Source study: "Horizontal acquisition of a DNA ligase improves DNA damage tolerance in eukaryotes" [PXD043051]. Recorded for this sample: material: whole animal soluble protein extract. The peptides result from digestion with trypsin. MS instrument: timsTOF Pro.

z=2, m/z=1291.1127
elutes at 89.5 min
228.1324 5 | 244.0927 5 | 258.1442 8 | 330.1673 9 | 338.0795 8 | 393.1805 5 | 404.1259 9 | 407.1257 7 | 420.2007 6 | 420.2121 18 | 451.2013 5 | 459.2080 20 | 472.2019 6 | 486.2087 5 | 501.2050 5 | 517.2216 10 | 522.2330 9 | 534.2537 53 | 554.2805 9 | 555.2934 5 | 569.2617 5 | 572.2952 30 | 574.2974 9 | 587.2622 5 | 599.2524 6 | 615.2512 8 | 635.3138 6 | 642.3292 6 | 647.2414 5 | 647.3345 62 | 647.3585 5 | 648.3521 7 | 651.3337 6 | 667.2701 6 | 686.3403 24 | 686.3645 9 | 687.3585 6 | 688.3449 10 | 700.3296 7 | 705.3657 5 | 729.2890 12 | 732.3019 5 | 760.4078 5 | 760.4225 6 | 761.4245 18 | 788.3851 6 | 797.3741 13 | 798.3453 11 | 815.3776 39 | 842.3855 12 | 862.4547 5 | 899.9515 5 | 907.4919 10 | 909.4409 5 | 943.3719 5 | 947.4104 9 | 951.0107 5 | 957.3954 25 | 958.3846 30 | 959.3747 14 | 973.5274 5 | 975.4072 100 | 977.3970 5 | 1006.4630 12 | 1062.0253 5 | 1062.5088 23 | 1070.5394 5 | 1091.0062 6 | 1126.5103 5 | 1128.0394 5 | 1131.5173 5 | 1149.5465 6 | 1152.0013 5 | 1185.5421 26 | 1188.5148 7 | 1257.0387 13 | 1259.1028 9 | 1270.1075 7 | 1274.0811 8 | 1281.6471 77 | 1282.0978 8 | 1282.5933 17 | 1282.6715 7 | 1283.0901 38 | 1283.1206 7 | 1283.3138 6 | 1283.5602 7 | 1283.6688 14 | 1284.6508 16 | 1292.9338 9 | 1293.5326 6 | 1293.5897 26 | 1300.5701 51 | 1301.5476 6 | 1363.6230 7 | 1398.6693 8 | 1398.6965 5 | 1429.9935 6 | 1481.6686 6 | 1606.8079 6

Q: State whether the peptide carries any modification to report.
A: Yes, the peptide has carbamidomethylation on C8.

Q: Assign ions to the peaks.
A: 420.21 = y4, 534.25 = y5, 647.33 = y6, 760.42 = y7, 907.49 = y8, 1070.54 = y9, 1281.65 = y12, 1606.81 = y15, 1062.03 = y19++, 1126.51 = y20++, 330.17 = b3, 459.21 = b4, 572.30 = b5, 686.34 = b6, 815.38 = b7, 975.41 = b8, 1185.54 = b10, 1300.57 = b11, 258.14 = y2-H2O, 517.22 = y5-NH3, 554.28 = b5-H2O, 797.37 = b7-H2O, 798.35 = b7-NH3, 957.40 = b8-H2O, 958.38 = b8-NH3, 1283.56 = b11-NH3, 947.41 = a8, 1282.10 = prec-H2O++, 1282.59 = prec-NH3++, 228.13 = int(LN), 244.09 = int(NE), 404.13 = int(NEC(cam)), 522.23 = int(PGGYF), 635.31 = int(PGGYFI), 1283.09 = prec-NH3++ 13C

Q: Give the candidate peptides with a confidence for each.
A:
  DLTELNEC(cam)PLDPGGYFIINGSEK - almost certain

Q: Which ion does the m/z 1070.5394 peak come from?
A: The ion y9 gives the peak at m/z 1070.5394; it corresponds to the last 9 residues (YFIINGSEK), charge 1+.

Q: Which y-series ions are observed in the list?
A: y4, y5, y6, y7, y8, y9, y12, y15, y19 and y20.

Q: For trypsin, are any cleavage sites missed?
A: None were missed.

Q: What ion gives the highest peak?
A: The peak at m/z 975.4072 comes from b8, that is, the first 8 residues (DLTELNEC), charge 1+.